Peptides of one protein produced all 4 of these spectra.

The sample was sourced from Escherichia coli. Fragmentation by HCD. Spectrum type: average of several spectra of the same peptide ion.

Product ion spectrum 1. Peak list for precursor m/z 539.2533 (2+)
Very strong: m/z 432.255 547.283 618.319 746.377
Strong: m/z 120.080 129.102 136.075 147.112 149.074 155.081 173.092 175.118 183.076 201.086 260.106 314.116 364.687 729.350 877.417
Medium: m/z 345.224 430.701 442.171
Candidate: EAMQADSGIR
Est. probability: 99%
Matched peaks: a2 173.092, y1 175.118, b2-18 183.076, b2 201.086, int(MQ) 260.106, b3-18 314.116, y3 345.224, y7-18^2 364.687, y8-17^2 430.701, y4 432.255, b4-18 442.171, y5 547.283, y6 618.319, y7-17 729.350, y7 746.377, y8 877.417

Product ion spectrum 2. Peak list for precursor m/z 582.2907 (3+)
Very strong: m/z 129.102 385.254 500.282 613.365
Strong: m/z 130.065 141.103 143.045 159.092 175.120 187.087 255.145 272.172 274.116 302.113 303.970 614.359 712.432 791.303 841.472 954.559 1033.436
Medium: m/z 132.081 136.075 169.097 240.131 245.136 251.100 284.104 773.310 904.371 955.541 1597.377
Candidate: DWDDKMLEVLDIPR
Est. probability: 99%
Matched peaks: imm W 159.092, y1 175.120, int(ML) 245.136, y2-17 255.145, y2 272.172, a2 274.116, b2-18 284.104, b2 302.113, y3 385.254, y4 500.282, y5 613.365, y5 isotope 614.359, y6 712.432, b6 791.303, y7 841.472, y8 954.559, b8 1033.436

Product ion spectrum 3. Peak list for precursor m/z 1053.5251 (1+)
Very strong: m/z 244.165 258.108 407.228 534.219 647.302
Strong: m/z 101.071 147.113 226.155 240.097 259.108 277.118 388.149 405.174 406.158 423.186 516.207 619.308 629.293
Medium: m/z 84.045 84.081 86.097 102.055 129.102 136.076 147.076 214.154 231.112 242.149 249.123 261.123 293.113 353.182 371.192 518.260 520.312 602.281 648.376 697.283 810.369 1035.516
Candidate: EFEQIYPK
Est. probability: 99%
Matched peaks: imm E-18 84.045, imm K-17 84.081, imm L/I 86.097, imm Q 101.071, a1 102.055, y1-18 129.102, imm Y 136.076, y1 147.113, int(QI-28) 214.154, y2-18 226.155, int(EQ-18) 240.097, int(QI) 242.149, y2 244.165, a2 249.123, int(EQ) 258.108, int(YP) 261.123, b2 277.118, int(EQI-18) 353.182, int(EQI) 371.192, int(FEQ) 405.174, b3 406.158, y3 407.228, b4-18 516.207, int(FEQI) 518.260, y4 520.312, b4 534.219, a5 619.308, b5-18 629.293, b5 647.302, y5 648.376, b6 810.369, prec-18 1035.516

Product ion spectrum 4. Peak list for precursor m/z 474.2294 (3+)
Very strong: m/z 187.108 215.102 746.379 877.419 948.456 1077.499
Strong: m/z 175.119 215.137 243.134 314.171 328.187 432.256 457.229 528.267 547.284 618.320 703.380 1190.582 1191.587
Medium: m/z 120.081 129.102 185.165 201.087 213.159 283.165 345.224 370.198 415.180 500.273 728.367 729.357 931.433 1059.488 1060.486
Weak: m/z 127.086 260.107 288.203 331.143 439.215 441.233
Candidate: DVLEAM[+15.9949]QADSGIR
Est. probability: 99%
Matched peaks: y1 175.119, int(VL-28) 185.165, a2 187.108, int(EA) 201.087, int(VL) 213.159, b2 215.102, int(LE-28) 215.137, int(LE) 243.134, y2 288.203, int(LEA) 314.171, b3 328.187, y3 345.224, y4 432.256, b4-18 439.215, b4 457.229, a5 500.273, b5 528.267, y5 547.284, y6 618.320, y7-18 728.367, y7-17 729.357, y7 746.379

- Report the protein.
  Glycerol kinase (glpK, P0A6F3).

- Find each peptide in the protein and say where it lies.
  EFEQIYPK (35-42), DWDDKMLEVLDIPR (199-212), DVLEAMQADSGIR (391-403), EAMQADSGIR (394-403).

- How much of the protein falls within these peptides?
  Coverage = 35/502 residues = 7%.